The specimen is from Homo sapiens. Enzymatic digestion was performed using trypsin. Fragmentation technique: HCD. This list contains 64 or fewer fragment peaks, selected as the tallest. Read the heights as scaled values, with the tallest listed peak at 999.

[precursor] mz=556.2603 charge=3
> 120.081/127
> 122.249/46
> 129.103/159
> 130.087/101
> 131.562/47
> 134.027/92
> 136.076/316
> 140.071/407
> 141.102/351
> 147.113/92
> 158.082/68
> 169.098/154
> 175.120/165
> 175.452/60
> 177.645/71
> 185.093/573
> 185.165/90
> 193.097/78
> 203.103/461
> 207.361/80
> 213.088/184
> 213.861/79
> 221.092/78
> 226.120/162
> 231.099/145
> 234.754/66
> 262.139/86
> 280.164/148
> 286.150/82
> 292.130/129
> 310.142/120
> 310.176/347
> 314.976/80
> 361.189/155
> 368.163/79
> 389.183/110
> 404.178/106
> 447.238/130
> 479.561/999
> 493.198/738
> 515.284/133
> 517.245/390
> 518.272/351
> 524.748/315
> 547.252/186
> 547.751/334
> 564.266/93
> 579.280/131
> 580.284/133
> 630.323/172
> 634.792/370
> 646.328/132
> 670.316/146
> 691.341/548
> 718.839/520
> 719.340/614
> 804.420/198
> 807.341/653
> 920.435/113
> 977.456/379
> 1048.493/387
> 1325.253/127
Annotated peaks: 129.103 y1-H2O | 130.087 y1-NH3 | 136.076 Y immonium | 147.113 y1 | 203.103 a2 | 213.088 b2-H2O | 226.120 int(PAG) | 231.099 b2 | 292.130 int(AGY) | 310.142 b3-H2O | 310.176 y2 | 389.183 int(PAGY) | 404.178 y6(2+) | 447.238 y3 | 479.561 y13(3+) | 517.245 int(PAGYAG) | 518.272 y4 | 524.748 y9(2+) | 634.792 y11(2+) | 670.316 y12(2+) | 718.839 y13(2+) | 719.340 y13(2+)+i | 807.341 y6 | 920.435 y7 | 977.456 y8 | 1048.493 y9
Putative peptide: ETPAGYAGLC(cam)Q(deam)AHYK (99%)
Modified residues: carbamidomethylation on C10 and deamidation on Q11
Elemental formula: C73H107N19O24S
Error: +8.0 ppm
Matched intensity: 56%
Bonds covered: 11 of 14
Protein: E3 ubiquitin-protein ligase RNF31 (RNF31, Q96EP0)
Protein's organism: Homo sapiens
Precursor neutral mass: 1665.759 Da